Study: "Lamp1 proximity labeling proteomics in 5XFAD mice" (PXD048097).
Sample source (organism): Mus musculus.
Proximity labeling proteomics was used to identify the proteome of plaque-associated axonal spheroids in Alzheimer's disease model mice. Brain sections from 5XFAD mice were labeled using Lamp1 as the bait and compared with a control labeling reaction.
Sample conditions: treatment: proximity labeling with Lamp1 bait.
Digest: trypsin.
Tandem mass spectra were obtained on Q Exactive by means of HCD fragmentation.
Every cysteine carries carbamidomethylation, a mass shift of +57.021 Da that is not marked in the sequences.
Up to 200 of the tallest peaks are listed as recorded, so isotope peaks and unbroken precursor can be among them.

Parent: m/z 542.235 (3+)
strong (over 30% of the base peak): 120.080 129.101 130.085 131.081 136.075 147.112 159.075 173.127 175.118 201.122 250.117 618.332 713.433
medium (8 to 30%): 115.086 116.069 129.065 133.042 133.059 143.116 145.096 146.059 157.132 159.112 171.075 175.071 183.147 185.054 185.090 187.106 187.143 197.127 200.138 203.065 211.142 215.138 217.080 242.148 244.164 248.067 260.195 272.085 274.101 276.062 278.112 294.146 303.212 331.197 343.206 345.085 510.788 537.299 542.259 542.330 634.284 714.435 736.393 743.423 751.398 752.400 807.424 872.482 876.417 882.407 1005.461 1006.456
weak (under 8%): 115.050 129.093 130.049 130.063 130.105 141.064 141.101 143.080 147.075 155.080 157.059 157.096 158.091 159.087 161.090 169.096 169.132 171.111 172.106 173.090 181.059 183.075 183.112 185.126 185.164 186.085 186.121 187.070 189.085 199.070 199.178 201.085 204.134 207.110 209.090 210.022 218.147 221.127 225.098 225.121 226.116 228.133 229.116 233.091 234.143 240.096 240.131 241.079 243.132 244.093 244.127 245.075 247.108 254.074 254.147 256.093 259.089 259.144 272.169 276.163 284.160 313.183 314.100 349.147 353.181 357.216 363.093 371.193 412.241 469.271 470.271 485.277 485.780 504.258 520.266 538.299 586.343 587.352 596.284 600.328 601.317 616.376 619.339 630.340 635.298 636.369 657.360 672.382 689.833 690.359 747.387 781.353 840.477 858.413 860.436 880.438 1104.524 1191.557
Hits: {"SADCSVEEEPW(+31.99)KR": "90%"}
Modifications: dioxidation on W11; Elemental formula: C66H101N19O27S; Calculated monoisotopic mass: 1623.6835 Da; Intensity explained: 19%; Bonds covered: 9 of 12; Protein's organism: Mus musculus; Order taken from the database: S1-A2, P10-W11
Labelled peaks: 131.08 a(2), 133.04 Imm-C(cam), 141.06 b(2)-H2O, 158.09 y(1)-NH3, 159.08 b(2), 175.12 y(1), 256.09 b(3)-H2O, 274.10 b(3), 303.21 y(2), 345.09 internal DCS-H2O, 363.09 internal DCS, 504.26 y(3)-NH3, 596.28 y(9)++, 618.33 y(4), 619.34 y(4) M+1, 858.41 y(6)-H2O, 876.42 y(6), 1005.46 y(7), 1006.46 y(7) M+1, 1104.52 y(8), 1191.56 y(9)